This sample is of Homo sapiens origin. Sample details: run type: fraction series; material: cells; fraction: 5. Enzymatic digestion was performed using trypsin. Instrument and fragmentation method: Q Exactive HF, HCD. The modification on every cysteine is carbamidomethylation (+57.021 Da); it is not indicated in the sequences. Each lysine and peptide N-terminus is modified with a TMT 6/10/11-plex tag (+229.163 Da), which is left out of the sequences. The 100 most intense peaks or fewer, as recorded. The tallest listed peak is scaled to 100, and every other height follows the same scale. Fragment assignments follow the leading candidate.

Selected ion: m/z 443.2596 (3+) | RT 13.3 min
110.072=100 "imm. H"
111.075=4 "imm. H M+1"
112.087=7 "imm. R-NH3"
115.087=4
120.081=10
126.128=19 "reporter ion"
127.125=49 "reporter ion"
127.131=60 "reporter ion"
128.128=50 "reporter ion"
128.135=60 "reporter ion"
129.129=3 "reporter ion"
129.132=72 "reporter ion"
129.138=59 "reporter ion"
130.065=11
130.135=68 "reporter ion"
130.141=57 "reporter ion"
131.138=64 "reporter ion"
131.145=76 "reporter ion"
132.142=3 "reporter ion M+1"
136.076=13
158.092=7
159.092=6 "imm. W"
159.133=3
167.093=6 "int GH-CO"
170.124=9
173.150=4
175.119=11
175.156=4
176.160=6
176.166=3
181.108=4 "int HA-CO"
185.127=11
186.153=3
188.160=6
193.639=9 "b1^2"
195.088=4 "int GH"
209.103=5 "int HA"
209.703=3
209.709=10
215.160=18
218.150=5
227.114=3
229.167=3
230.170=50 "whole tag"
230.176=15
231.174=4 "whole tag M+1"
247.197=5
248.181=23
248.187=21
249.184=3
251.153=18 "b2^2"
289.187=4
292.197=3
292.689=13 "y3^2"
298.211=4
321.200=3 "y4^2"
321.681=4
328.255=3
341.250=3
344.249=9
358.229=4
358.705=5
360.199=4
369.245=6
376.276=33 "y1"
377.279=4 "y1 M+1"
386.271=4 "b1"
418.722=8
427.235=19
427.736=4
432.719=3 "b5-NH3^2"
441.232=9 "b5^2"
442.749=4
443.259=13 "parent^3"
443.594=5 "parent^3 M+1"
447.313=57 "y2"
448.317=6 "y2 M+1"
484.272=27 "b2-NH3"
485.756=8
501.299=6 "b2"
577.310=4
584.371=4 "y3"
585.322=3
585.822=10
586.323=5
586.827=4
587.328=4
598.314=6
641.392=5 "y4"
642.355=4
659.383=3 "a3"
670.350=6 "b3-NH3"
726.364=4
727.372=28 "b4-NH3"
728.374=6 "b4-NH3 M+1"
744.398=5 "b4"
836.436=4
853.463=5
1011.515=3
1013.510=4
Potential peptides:
1. RDWGHAK [near certain, 99%]
PTMs: only the fixed ones
Molecular formula: C54[13C]8H96N16[15N]2O14
Mass error: +0.5 ppm
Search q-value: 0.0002
Protein: GDP-mannose 4,6 dehydratase (GMDS, O60547)
Protein positions: 247-253
Organism: Homo sapiens
Measured neutral mass: 1326.757 Da
Order not shown by the fragments: none